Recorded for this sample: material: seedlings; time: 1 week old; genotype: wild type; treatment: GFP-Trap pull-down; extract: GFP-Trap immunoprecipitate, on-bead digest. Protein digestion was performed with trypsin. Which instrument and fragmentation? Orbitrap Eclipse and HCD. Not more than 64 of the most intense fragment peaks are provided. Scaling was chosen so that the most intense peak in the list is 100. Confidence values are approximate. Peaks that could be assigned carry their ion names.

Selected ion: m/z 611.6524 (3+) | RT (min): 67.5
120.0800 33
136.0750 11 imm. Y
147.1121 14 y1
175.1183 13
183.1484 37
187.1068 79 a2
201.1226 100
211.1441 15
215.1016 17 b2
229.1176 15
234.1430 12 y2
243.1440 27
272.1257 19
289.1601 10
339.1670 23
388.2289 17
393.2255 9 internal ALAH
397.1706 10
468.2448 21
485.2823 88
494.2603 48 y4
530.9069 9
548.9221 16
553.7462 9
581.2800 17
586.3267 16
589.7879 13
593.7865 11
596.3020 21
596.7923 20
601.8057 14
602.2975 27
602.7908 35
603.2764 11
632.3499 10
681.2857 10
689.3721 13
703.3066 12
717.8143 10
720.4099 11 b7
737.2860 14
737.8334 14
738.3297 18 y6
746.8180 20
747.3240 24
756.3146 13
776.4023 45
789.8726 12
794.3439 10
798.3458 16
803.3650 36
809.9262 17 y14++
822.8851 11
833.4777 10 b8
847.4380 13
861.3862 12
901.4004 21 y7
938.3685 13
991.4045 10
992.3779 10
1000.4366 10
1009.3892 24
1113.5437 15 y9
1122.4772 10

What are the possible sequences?
1) DVALAHILVYEDPYSK, 99%